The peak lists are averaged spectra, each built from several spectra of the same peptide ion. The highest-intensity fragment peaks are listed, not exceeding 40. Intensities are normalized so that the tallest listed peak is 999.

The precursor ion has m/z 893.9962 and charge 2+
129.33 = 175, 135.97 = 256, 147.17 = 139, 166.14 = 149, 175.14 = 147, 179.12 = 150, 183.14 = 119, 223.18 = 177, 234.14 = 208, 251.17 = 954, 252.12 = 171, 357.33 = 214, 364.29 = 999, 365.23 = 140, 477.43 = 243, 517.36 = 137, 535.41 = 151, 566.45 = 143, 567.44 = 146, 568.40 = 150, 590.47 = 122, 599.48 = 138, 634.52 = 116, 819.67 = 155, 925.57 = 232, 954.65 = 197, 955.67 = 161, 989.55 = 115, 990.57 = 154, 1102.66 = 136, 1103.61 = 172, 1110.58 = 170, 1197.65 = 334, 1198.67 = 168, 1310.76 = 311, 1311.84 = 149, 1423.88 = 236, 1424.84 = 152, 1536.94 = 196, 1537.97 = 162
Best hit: LHLILSYQGQNYPIK (almost certain)
Molecular formula: C84H131N21O22
Calculated monoisotopic mass: 1785.9778 Da
Order not fixed by the main ion series: L1-H2, Y7-Q8, G9-Q10, N11-Y12, P13-I14
Assigned peaks:
129.33 = 175 unknown, 135.97 = 256 unknown, 147.17 = 139 y1, 166.14 = 149 unknown, 175.14 = 147 unknown, 179.12 = 150 unknown, 183.14 = 119 unknown, 223.18 = 177 a2, 234.14 = 208 unknown, 251.17 = 954 b2, 252.12 = 171 unknown, 357.33 = 214 y3, 364.29 = 999 b3, 365.23 = 140 b3 M+1, 477.43 = 243 b4, 517.36 = 137 unknown, 535.41 = 151 unknown, 566.45 = 143 unknown, 567.44 = 146 unknown, 568.40 = 150 unknown, 590.47 = 122 b5, 599.48 = 138 y10++, 634.52 = 116 y5, 819.67 = 155 y7, 925.57 = 232 unknown, 954.65 = 197 unknown, 955.67 = 161 unknown, 989.55 = 115 unknown, 990.57 = 154 unknown, 1102.66 = 136 unknown, 1103.61 = 172 unknown, 1110.58 = 170 y9, 1197.65 = 334 y10, 1198.67 = 168 y10 M+1, 1310.76 = 311 y11, 1311.84 = 149 y11 M+1, 1423.88 = 236 y12, 1424.84 = 152 y12 M+1, 1536.94 = 196 y13, 1537.97 = 162 y13 M+1

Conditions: Source species: Zea mays. Frag. method: HCD. MS2 resolution: low (0.5 m/z tolerance).